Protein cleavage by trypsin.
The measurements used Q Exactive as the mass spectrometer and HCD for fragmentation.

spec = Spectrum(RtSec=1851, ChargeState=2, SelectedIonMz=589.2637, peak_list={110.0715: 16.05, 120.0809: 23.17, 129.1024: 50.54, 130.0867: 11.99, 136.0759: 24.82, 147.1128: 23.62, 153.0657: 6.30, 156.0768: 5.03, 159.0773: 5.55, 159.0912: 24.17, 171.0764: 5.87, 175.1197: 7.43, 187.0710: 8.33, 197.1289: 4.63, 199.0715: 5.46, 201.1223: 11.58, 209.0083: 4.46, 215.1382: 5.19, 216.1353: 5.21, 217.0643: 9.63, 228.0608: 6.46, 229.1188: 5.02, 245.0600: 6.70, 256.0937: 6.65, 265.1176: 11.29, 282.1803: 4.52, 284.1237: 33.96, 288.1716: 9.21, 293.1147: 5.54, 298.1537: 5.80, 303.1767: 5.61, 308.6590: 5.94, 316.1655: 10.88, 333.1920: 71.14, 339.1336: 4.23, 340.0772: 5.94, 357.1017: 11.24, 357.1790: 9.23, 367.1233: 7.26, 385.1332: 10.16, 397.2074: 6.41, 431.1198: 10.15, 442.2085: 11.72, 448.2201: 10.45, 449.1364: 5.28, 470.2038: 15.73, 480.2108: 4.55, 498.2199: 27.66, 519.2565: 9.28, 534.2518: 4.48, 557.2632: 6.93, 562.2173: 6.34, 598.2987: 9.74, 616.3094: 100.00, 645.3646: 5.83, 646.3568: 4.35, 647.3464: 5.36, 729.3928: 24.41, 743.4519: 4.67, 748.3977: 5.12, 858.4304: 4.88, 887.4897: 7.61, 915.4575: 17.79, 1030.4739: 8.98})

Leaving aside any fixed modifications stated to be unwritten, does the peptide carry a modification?
Yes. On the peptide: oxidation on M1 and deamidation on N2.

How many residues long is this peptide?
10 residues long.

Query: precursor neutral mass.
Neutral mass = 2 × (m/z − 1.00728) = 1176.513 Da.

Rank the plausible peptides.
M[Oxidation]N[Deamidated]GELPADWK
Estimated probability: 0.99

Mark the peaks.
y1: 147.1128
y2: 333.1920
y3: 448.2201
y4: 519.2565
y5: 616.3094
y5(2+): 308.6590
y6: 729.3928
y7: 858.4304
y8: 915.4575
b4: 449.1364
b5: 562.2173
y1-H2O: 129.1024
y1-NH3: 130.0867
y2-NH3: 316.1655
y5-H2O: 598.2987
b2-CH4SO: 199.0715
b2-H2O: 245.0600
b3-CH4SO: 256.0937
b4-CH4SO: 385.1332
b4-H2O: 431.1198
b5-CH4SO: 498.2199
precursor-CH4SO(2+): 557.2632
int(GE-CO): 159.0773
int(GE): 187.0710
int(LPA): 282.1803
int(PAD): 284.1237
int(GELP): 397.2074
int(PADW): 470.2038
imm W: 159.0912

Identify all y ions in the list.
y1, y2, y3, y4, y5, y6, y7 and y8.

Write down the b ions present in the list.
b4 and b5.

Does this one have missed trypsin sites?
No, none.